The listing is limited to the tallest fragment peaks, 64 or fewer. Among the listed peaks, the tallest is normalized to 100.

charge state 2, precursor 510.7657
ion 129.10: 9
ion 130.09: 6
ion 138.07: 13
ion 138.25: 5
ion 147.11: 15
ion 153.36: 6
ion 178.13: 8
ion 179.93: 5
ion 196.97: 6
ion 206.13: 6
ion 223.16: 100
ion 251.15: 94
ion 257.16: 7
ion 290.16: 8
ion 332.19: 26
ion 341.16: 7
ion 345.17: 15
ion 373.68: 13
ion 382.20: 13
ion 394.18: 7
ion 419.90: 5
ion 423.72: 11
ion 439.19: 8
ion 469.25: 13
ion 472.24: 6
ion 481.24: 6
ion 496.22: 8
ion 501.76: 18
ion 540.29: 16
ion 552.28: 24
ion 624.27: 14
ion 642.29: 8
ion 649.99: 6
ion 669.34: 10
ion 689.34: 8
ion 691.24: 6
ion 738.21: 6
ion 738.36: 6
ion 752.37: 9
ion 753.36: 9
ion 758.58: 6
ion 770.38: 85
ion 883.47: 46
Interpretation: HLTEAHGQK, near certain, 99%
Theoretical neutral mass: 1019.5148 Da
Precursor error: +2.0 ppm
Matched intensity: 77%
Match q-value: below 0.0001
Taxon: Trichoplusia ni
Precursor neutral mass: 1019.517 Da
Stretches of unproven order: none
Ion assignments: 129.10 [y1-H2O] | 130.09 [y1-NH3] | 147.11 [y1] | 223.16 [a2] | 251.15 [b2] | 257.16 [y2-H2O] | 332.19 [y3] | 345.17 [b6++] | 373.68 [b7++] | 394.18 [internal AHGQ] | 439.19 [internal TEAH] | 469.25 [y4] | 481.24 [b4] | 501.76 [precursor-H2O++] | 540.29 [y5] | 552.28 [b5] | 669.34 [y6] | 689.34 [b6] | 752.37 [y7-H2O] | 753.36 [y7-NH3] | 770.38 [y7] | 883.47 [y8]

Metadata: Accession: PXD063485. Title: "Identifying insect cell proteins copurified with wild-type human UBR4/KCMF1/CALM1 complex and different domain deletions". Species of origin: Trichoplusia ni. Sample details: strain: High Five cells; material: purified recombinant human UBR4/KCMF1/CALM1 complex with copurified insect proteins; extract: HisTrap affinity and size-exclusion purification. Cleaved with trypsin. Recorded with HCD fragmentation (instrument: Orbitrap Exploris 480).